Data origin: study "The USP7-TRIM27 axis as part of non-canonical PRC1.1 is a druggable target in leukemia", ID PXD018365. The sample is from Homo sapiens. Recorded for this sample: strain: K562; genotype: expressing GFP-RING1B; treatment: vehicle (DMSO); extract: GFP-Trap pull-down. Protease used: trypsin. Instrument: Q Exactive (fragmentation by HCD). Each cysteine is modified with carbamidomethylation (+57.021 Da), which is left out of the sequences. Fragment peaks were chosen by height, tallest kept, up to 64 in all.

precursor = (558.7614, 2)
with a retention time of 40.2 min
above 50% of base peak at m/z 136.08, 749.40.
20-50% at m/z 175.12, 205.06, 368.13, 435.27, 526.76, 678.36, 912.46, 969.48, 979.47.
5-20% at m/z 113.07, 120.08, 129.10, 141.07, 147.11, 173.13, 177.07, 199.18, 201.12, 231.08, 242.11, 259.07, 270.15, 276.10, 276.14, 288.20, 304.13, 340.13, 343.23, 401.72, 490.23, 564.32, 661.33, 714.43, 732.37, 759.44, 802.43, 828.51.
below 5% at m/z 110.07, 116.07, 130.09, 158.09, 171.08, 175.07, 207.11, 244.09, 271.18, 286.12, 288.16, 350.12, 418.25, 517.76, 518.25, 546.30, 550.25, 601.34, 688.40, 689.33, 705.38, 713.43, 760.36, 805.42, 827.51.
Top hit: M[+15.9949]GYANEFLR
Est. probability: 0.99
Mods: oxidation on M1
Molecular formula: C49H73N13O15S
Calculated mass: 1115.5070 Da
Precursor error: +1.1 ppm
Cleavages seen: 8 of 8
Species: Homo sapiens
Measured neutral mass: 1115.508 Da
Order not fixed by the main ion series: none
Fragment assignments:
175.12: y(1) +R
288.20: y(2) +L
435.27: y(3) +F
564.32: y(4) +E
678.36: y(5) +N
749.40: y(6) +A
912.46: y(7) +Y
969.48: y(8) +G
205.06: b(2) +M[+15.9949]G
368.13: b(3) +Y
158.09: y(1)-NH3
271.18: y(2)-NH3
418.25: y(3)-NH3
661.33: y(5)-NH3
732.37: y(6)-NH3
141.07: b(2)-CH4SO
304.13: b(3)-CH4SO
350.12: b(3)-H2O
177.07: a(2)
340.13: a(3)
526.76: prec-CH4SO++
550.25: prec-NH3++
244.09: int. NE
120.08: immonium F
136.08: immonium Y